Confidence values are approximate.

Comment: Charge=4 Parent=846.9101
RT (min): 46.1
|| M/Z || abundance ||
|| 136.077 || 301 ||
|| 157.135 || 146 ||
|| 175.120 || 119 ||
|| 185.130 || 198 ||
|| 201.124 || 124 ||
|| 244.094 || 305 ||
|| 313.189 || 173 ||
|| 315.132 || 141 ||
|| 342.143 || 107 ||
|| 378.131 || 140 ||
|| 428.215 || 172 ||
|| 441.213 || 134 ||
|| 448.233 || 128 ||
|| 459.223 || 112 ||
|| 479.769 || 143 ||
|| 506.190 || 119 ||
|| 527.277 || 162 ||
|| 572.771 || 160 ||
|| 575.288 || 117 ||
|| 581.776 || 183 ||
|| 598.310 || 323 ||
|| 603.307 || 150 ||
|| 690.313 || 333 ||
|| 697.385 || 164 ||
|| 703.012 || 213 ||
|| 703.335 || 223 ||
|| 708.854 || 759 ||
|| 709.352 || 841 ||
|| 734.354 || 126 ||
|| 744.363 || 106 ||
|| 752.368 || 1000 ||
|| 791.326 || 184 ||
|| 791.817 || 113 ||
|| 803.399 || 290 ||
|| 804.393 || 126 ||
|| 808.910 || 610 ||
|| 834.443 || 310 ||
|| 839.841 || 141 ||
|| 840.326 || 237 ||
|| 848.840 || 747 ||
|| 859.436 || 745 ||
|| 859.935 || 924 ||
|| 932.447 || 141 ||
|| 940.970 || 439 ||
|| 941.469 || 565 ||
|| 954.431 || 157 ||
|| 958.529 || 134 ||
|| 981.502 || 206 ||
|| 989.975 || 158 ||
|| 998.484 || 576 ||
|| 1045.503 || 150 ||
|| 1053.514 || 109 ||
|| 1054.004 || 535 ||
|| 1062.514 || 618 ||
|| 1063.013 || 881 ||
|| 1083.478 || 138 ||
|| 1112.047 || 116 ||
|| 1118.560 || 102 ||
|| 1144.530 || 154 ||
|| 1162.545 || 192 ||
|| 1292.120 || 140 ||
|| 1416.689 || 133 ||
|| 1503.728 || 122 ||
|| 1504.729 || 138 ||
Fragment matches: 175.12 -> y1 +R, 527.28 -> y4 +THN, 598.31 -> y5 +A, 697.39 -> y6 +V, 834.44 -> y7 +H, 981.50 -> y8 +F, 1118.56 -> y9 +H, 603.31 -> y10²⁺ +S, 1416.69 -> y12 +PN, 708.85 -> y12²⁺, 1503.73 -> y13 +S, 752.37 -> y13²⁺, 808.91 -> y14²⁺ +I, 859.44 -> y15²⁺ +T, 940.97 -> y16²⁺ +Y, 998.48 -> y17²⁺ +N(deam), 1062.51 -> y18²⁺ +Q, 1112.05 -> y19²⁺ +V, 185.13 -> b2 +IA, 313.19 -> b3 +Q, 428.22 -> b4 +D, 575.29 -> b5 +F, 690.31 -> b6 +D, 803.40 -> b7 +I, 1162.55 -> b11, 932.45 -> y16-NH3²⁺, 989.98 -> y17-NH3²⁺, 1053.51 -> y18-H2O²⁺, 1054.00 -> y18-NH3²⁺, 1144.53 -> b11-H2O, 157.14 -> a2, 201.12 -> TV internal, 244.09 -> QD internal, 315.13 -> AQD internal, 378.13 -> DFD internal, 506.19 -> QDFD internal, 136.08 -> Y immonium, 709.35 -> y12²⁺+i, 859.94 -> y15²⁺+i, 941.47 -> y16²⁺+i, 1063.01 -> y18²⁺+i, 1504.73 -> y13+i
Ranked matches:
#1 IAQDFDIGSNTVQN(deam)YTISPNSHFHVATHNR (secure, 98%)
Modified residues: deamidation on N14
Elemental formula: C147H218N44O49
Calculated monoisotopic mass: 3383.5919 Da
Error: +5.7 ppm
Share of listed intensity explained: 78%
Bonds covered: 22 of 29
Organism: Homo sapiens
Neutral mass: 3383.611 Da
Order not fixed by the main ion series: I1-A2, G8-T11, P19-N20, T27-N29

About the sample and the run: The sample material stems from Homo sapiens. For digestion, trypsin was used. The experiment used HCD for fragmentation.